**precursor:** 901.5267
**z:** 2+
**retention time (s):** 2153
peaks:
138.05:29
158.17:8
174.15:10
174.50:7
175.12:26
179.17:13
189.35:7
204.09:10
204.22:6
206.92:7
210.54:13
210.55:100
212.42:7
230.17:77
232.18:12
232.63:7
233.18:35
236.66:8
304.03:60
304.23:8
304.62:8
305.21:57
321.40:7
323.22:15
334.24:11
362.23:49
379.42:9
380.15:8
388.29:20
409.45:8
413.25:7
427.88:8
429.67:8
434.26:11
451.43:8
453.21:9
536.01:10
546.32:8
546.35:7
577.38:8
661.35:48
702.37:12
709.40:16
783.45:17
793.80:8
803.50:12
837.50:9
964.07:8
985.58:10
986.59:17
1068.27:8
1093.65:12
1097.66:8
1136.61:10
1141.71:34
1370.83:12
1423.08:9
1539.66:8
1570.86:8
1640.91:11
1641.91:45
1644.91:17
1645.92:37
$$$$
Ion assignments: y3 +K[TMTpro]EE = 709.40; y4 +K[TMTpro] = 1141.71; b1 +[TMTpro]-G = 362.23; b3 +PS = 546.32; b4 +D = 661.35; b5 +K[TMTpro] = 1093.65; a1 = 334.24; tag ion = 305.21
Ranked matches:
1) [TMTpro]-GPSDK[TMTpro]K[TMTpro]EE 95%
Modified residues: a TMTpro tag on the N-terminus, a TMTpro tag on K5 and a TMTpro tag on K6 | Theoretical neutral mass: 1801.0403 Da | Precursor error: -0.8 ppm | Intensity explained: 21% | Bond coverage: 4 of 7 | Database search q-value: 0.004 | Protein match: B-cell receptor-associated protein (Bcap31, A0A0G2JXK2) | Residues whose order the peaks leave open: P2-S3, K6-E8

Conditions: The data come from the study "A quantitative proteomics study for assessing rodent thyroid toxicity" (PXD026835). Sample from Rattus norvegicus. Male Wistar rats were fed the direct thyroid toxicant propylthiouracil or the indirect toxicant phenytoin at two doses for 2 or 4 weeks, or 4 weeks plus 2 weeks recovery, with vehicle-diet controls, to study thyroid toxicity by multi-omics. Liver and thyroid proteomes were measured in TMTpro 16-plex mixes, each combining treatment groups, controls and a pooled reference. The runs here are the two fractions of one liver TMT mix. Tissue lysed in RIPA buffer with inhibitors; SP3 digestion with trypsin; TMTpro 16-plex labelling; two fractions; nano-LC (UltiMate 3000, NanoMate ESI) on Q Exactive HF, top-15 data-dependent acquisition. Sample conditions: strain: Wistar (RjHan:WI), male; material: liver; fraction: 2. Proteolysis was carried out with trypsin. The mass spectrometer used was Q Exactive HF, with HCD as the fragmentation method.